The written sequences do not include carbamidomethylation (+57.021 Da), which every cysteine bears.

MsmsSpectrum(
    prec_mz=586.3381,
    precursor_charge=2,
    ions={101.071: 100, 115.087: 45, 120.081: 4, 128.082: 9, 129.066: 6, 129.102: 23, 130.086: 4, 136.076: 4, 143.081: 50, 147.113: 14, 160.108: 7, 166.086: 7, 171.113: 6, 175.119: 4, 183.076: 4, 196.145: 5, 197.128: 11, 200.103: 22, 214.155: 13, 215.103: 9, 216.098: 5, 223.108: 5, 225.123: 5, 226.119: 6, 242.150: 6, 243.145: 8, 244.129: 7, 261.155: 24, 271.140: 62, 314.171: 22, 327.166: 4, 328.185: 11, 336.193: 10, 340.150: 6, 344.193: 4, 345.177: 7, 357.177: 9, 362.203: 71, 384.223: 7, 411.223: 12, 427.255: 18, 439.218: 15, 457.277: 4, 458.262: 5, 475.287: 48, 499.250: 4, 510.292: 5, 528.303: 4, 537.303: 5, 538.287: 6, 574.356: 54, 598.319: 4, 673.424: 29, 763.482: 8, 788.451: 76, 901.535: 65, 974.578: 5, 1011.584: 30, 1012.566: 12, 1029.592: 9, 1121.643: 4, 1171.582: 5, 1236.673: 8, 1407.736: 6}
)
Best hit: AAQLDVVITNK
Confidence: 0.70
Alternatives: AAQLDVVLTNK - 0.25
The sequence fits with Ile and with Leu.
Peak assignments (top candidate):
147.113 → y1 +K
261.155 → y2 +N
362.203 → y3 +T
475.287 → y4 +I
574.356 → y5 +V
673.424 → y6 +V
788.451 → y7 +D
901.535 → y8 +L
1029.592 → y9 +Q
143.081 → b2 +AA
271.140 → b3 +Q
384.223 → b4 +L
499.250 → b5 +D
598.319 → b6 +V
129.102 → y1-H2O
130.086 → y1-NH3
244.129 → y2-NH3
344.193 → y3-H2O
345.177 → y3-NH3
457.277 → y4-H2O
458.262 → y4-NH3
1011.584 → y9-H2O
1012.566 → y9-NH3
115.087 → a2
243.145 → a3
200.103 → int. AQ
214.155 → int. QL-CO
215.103 → int. DV
216.098 → int. TN
242.150 → int. QL
314.171 → int. DVV
328.185 → int. LDV
357.177 → int. QLD
427.255 → int. LDVV
101.071 → imm Q

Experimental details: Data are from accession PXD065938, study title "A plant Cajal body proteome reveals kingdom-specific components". Species: Nicotiana benthamiana. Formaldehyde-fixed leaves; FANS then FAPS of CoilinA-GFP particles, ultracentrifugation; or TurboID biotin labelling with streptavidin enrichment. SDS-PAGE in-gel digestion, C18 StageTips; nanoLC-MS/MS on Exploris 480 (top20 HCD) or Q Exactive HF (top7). Cleaved with trypsin. Fragment m/z values are singly charged equivalents where a charge could be assigned, and as recorded otherwise.